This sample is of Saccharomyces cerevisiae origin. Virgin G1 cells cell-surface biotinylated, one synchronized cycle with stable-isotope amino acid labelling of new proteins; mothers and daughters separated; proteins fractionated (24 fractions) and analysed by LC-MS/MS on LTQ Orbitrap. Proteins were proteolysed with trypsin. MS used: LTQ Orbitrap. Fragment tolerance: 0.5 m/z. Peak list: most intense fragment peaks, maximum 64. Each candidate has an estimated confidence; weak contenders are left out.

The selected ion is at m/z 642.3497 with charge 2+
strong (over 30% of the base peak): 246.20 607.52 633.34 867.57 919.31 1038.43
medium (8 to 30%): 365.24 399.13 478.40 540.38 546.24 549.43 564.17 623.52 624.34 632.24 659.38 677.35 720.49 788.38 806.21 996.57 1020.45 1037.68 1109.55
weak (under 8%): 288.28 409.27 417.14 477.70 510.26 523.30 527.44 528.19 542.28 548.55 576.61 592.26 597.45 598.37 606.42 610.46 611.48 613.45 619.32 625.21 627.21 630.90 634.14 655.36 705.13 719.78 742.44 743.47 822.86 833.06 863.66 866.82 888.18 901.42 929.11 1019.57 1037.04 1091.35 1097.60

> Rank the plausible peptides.
DATEFIEILAR(+6) - confident

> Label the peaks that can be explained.
633.34: prec-H2O^2 | 867.57: y7 | 607.52: y5 | 919.31: b8 | 720.49: y6 | 365.24: y3 | 677.35: b6 | 478.40: y4 | 564.17: b5 | 996.57: y8 | 549.43: y9^2 | 540.38: y9-H2O^2 | 399.13: b4-H2O | 659.38: b6-H2O | 788.38: b7-H2O | 546.24: b5-H2O | 417.14: b4 | 1097.60: y9 | 901.42: b8-H2O

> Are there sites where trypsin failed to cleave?
No missed sites.